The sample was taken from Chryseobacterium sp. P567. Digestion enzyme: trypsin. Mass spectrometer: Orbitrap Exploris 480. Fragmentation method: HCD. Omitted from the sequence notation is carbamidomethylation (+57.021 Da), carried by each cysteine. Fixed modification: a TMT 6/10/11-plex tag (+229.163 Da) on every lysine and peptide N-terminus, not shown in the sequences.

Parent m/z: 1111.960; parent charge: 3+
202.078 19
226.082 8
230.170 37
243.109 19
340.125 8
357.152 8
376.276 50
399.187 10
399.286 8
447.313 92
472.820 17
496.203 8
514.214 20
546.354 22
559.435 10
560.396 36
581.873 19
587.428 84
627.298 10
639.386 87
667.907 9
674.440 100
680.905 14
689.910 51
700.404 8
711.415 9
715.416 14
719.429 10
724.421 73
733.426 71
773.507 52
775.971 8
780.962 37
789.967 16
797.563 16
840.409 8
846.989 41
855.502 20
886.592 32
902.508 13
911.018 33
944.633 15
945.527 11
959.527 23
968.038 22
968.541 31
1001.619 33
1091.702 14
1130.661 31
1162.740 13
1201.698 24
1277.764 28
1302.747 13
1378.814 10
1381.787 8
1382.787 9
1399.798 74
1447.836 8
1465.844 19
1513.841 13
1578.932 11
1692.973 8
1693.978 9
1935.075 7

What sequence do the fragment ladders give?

In neutral form, the 3+ precursor at m/z 1111.960 has a mass of 3332.858 Da.

y ladder, read from the C-terminal end, beginning with water plus a proton (19.018):
y1 376.276: +357.258 = K(+229.16)
y2 447.313: +71.037 = A
y3 560.396: +113.083 = L/I
y4 674.440: +114.044 = N
y5 773.507: +99.067 = V
y6 886.592: +113.085 = L/I
y7 1001.619: +115.027 = D
y8 1130.661: +129.042 = E
y9 1201.698: +71.037 = A
y10 1302.747: +101.049 = T
y11 1399.798: +97.051 = P
y12 1513.841: +114.043 = N
Going from the last y ion to the whole peptide (MH+): 1820.02 = an unresolved gap

b series | from N-terminus | start H+ (1.007):
b1 587.428: +586.421 = K(+229.16) with the terminal +229.16
b3 797.563: +210.135 = perhaps L/I + P (order unknown)
b4 944.633: +147.070 = F
b5 1091.702: +147.069 = F
b6 1162.740: +71.038 = A
b7 1277.764: +115.024 = D
b8 1378.814: +101.050 = T
b9 1465.844: +87.030 = S
b10 1578.932: +113.088 = L/I
b11 1692.973: +114.041 = N
b13 1935.075: +242.102 = perhaps N + Q (order unknown)

Given the precursor mass, the b ion at 1692.973 and the y ion at 1513.841 break bonds that are 128.06 apart: Q

From these steps alone: K(210.135 Da)FFADTSLNQNPTAEDLVNLAK. Read L as L or I.

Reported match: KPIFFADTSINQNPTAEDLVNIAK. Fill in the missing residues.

PI weighs 210.137, for the gap of 210.135.
Whole peptide: calculated 3332.859 Da, measured 3332.858.

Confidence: high, 99%
Peak assignments: 230.170 is whole tag, 243.109 is int NQ, 357.152 is int NQN, 376.276 is y(1), 399.187 is int PTAE, 399.286 is b(3)++, 447.313 is y(2), 472.820 is b(4)++, 514.214 is int PTAED, 546.354 is b(5)++, 559.435 is a(1), 560.396 is y(3), 581.873 is b(6)++, 587.428 is b(1), 627.298 is int PTAEDL, 639.386 is b(7)++, 674.440 is y(4), 680.905 is b(8)-H2O++, 689.910 is b(8)++, 700.404 is y(11)++, 724.421 is b(9)-H2O++, 733.426 is b(9)++, 773.507 is y(5), 780.962 is b(10)-H2O++, 789.967 is b(10)++, 797.563 is b(3), 846.989 is b(11)++, 886.592 is y(6), 902.508 is b(12)-NH3++, 911.018 is b(12)++, 944.633 is b(4), 959.527 is b(13)-NH3++, 968.038 is b(13)++, 968.541 is b(13)++ isotope, 1001.619 is y(7), 1091.702 is b(5), 1130.661 is y(8), 1162.740 is b(6), 1201.698 is y(9), 1277.764 is b(7), 1302.747 is y(10), 1378.814 is b(8), 1381.787 is y(11)-H2O, 1382.787 is y(11)-H2O isotope, 1399.798 is y(11), 1447.836 is b(9)-H2O, 1465.844 is b(9), 1513.841 is y(12), 1578.932 is b(10), 1692.973 is b(11), 1693.978 is b(11) isotope, 1935.075 is b(13)